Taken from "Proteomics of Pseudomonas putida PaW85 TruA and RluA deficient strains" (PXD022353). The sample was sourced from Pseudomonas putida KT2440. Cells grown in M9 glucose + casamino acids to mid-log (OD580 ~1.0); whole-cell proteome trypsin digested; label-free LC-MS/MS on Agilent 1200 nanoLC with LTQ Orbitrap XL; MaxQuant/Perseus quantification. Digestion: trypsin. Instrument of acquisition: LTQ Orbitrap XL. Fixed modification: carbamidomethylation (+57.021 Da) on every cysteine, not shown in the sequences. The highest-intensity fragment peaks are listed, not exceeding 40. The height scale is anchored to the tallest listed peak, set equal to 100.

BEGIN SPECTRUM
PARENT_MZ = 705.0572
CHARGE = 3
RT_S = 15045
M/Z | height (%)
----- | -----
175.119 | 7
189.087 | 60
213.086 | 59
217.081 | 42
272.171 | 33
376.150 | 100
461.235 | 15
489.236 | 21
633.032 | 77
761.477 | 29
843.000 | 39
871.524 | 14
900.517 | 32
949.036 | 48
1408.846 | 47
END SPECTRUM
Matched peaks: 175.119 y1, 189.087 a2, 213.086 PD internal, 217.081 b2, 376.150 PDY internal, 489.236 PDYL internal, 633.032 y16³⁺, 761.477 y13²⁺, 843.000 y14²⁺, 871.524 y7, 900.517 y15²⁺, 949.036 y16²⁺, 1408.846 y12
Suggested sequence: SEPDYLPALQKELLEVIR [90%]
PTMs: none
Chemical formula: C96H157N23O30
Mass error: +1.5 ppm
Share of listed intensity explained: 92%
Cleavages seen: 7 of 17
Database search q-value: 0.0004
Protein match: Cell division topological specificity factor (minE, Q88M43)
Position in protein: 35-52
Taxon: Pseudomonas putida
Neutral mass: 2112.150 Da
Stretches of unproven order: S1-E2, P7-K11, E12-I17